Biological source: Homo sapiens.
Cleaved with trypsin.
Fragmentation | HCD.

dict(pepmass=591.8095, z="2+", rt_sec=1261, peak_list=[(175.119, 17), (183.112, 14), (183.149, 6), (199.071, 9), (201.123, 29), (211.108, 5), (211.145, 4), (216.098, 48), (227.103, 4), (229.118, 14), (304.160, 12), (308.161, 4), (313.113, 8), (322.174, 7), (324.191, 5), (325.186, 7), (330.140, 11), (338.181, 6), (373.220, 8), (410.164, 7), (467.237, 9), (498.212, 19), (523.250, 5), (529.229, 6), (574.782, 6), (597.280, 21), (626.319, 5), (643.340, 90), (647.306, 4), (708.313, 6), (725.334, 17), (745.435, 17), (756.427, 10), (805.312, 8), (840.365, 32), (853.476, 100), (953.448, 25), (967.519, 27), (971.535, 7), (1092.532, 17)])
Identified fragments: 175.12 y1 | 183.15 internal-PL-CO | 199.07 b2-NH3 | 211.15 internal-PL | 216.10 b2 | 304.16 y2 | 313.11 b3-NH3 | 322.17 y5(2+) | 325.19 internal-NPL | 330.14 b3 | 410.16 b4-NH3 | 523.25 b5-NH3 | 626.32 y5-NH3 | 643.34 y5 | 756.43 y6 | 853.48 y7 | 967.52 y8
Peptide: TNNPLPLEQ[+0.9840]R
Confidence: 0.99
Other possibilities: n/a
Formula: C50H83N15O18 | Precursor mass error: +0.3 ppm | Matched intensity: 57% | Precursor neutral mass: 1181.604 Da